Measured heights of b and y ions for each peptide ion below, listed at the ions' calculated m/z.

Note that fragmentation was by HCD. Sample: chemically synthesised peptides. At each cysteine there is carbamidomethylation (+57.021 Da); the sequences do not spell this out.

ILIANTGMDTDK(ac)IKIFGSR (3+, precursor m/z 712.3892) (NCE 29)
175.119	40	y1
227.175	999	b2
262.151	10	y2
319.172	130	y3
340.259	170	b3
411.297	40	b4
466.241	240	y4
495.808	40	y8^2
553.322	10	y9^2
579.325	200	y5
603.846	150	y10^2
661.359	150	y11^2
707.420	220	y6
726.879	130	y12^2
755.390	659	y13^2
805.914	430	y14^2
820.504	70	y7
862.935	599	y15^2
898.454	959	y16^2
937.508	20	b17^2
954.996	689	y17^2
990.609	90	y8
1011.538	70	y18^2
1105.636	60	y9
1206.684	120	y10
1321.711	80	y11
1452.752	30	y12
1509.773	40	y13

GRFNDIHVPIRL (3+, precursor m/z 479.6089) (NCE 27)
132.102	30	y1
249.674	20	y4^2
295.638	10	b5^2
367.737	200	y6^2
420.709	789	b7^2
424.279	280	y7^2
470.243	200	b8^2
498.340	999	y4
590.268	609	b5
597.408	360	y5
612.348	20	y10^2
703.352	410	b6
734.467	70	y6
840.411	70	b7

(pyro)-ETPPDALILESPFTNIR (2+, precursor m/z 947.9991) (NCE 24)
175.119	80	y1
288.203	50	y2
310.140	140	b3
402.246	70	y3
503.294	60	y4
522.219	210	b5
593.257	899	b6
650.362	20	y5
706.341	999	b7
747.415	490	y6
819.425	789	b8
834.447	809	y7
841.959	779	y15^2
932.509	250	b9
963.489	529	y8
1061.551	80	b10
1076.573	929	y9
1148.583	30	b11
1189.658	430	y10
1302.742	140	y11
1373.779	30	y12
1585.858	10	y14
1720.879	20	b16

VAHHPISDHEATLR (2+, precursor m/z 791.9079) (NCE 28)
175.119	20	y1
308.172	310	b3
445.231	440	b4
460.288	40	y4
569.796	60	y10^2
638.326	230	y11^2
655.367	20	b6
706.855	180	y12^2
726.389	160	y6
742.374	60	y13^2
857.426	60	b8
928.448	40	y8
1041.532	30	y9
1123.528	10	b10
1138.585	999	y10
1275.644	150	y11

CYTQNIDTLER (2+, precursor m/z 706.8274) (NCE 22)
175.119	160	y1
304.162	190	y2
324.101	999	b2
417.246	140	y3
425.149	470	b3
494.757	20	y8^2
518.293	270	y4
545.280	180	y9^2
553.208	170	b4
626.812	80	y10^2
633.320	989	y5
667.250	160	b5
746.404	360	y6
780.334	190	b6
860.447	549	y7
895.361	60	b7
988.506	360	y8
996.409	30	b8
1089.553	919	y9
1109.493	20	b9
1238.536	30	b10
1252.617	30	y10